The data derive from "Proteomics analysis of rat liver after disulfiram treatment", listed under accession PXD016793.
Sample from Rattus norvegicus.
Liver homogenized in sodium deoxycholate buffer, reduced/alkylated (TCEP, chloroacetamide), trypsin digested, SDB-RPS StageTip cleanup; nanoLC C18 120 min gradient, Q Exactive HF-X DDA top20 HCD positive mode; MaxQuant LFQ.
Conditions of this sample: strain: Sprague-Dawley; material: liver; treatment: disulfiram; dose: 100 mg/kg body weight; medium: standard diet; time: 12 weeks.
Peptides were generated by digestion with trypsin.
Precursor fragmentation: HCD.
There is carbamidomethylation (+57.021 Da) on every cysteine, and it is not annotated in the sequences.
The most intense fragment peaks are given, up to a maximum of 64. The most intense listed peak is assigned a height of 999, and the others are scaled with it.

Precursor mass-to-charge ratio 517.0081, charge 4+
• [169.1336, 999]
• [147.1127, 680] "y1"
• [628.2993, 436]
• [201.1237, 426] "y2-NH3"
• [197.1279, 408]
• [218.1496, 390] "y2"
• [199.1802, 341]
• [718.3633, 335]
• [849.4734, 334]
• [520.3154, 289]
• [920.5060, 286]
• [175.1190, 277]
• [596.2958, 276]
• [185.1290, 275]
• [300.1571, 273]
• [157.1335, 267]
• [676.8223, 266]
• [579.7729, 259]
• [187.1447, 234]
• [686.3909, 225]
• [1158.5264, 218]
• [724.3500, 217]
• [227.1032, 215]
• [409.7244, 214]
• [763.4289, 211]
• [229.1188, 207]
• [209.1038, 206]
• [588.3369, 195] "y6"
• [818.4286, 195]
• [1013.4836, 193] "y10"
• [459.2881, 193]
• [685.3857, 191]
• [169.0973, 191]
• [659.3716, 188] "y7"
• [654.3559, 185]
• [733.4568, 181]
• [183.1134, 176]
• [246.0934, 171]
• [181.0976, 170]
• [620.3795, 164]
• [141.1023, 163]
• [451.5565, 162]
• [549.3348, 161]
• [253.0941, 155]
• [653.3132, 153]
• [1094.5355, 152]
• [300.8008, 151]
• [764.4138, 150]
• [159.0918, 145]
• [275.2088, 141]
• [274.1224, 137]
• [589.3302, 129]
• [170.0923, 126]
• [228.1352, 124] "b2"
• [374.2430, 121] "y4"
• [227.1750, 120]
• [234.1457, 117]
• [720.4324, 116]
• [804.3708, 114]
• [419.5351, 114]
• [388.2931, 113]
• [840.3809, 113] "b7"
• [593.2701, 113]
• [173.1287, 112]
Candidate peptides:
  INMAHLCIVGCHAVN[+0.9840]GVAK, probability 0.90
Modified residues: deamidation on N15
Monoisotopic mass: 2064.0067 Da
Error: -1.7 ppm
Bond coverage: 8 of 18
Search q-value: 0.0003
Protein: Glycogen phosphorylase, liver form (Pygl, P09811)
Protein's organism: Rattus norvegicus
Neutral mass: 2064.003 Da
Residues whose order the peaks leave open: I1-N2, M3-C7, I8-V9, G10-H12, V14-N15, G16-V17